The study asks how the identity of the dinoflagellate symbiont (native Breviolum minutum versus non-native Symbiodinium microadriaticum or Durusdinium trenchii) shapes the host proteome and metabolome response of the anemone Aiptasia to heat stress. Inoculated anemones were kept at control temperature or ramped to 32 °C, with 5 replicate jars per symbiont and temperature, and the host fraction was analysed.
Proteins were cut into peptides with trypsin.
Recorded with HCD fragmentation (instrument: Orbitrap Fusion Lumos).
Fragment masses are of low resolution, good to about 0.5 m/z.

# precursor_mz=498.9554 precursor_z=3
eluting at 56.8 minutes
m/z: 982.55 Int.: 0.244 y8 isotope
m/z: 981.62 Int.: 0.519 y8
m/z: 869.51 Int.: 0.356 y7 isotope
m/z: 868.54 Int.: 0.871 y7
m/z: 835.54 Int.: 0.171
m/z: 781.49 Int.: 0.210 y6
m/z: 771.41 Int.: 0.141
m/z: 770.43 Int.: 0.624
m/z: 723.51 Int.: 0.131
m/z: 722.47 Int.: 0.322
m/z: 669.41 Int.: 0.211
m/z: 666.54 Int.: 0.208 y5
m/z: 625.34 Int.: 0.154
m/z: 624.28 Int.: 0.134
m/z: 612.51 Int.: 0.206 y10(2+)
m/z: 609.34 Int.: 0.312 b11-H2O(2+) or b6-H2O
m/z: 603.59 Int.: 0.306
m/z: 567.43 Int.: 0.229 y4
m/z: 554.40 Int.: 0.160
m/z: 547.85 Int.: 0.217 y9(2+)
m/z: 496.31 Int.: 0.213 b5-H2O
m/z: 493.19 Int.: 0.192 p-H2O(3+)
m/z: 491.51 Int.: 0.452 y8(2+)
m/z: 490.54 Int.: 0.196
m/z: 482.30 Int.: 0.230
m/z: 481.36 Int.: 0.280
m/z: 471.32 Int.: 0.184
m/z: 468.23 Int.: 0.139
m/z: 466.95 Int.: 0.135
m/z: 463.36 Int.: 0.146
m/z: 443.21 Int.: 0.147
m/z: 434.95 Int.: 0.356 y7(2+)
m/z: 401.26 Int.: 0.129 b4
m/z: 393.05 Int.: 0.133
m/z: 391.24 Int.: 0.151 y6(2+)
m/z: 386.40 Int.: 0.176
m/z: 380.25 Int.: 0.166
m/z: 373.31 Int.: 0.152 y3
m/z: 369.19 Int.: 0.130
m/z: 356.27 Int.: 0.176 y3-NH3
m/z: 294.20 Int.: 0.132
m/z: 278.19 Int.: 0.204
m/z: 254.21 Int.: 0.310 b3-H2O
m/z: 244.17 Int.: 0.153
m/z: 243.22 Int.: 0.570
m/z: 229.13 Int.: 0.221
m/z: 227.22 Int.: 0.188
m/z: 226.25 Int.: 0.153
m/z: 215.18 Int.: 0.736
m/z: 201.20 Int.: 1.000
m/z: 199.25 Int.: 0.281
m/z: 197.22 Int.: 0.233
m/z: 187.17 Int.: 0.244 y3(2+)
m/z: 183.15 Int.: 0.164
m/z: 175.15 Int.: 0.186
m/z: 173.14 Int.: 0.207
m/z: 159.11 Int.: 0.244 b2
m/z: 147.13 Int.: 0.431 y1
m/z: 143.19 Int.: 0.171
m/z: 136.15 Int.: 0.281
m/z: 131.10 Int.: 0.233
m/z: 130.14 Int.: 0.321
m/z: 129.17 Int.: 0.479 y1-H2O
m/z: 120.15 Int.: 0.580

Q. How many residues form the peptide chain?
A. The peptide has 13 residues.

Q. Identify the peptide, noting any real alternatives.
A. GTIEILSDVH[Carbamidomethyl]LIK
Reliability: good

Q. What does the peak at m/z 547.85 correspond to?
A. m/z 547.85 = y9(2+); the last 9 residues (ILSDVHLIK), charge 2+.

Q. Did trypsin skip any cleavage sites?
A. Missed cleavages: none.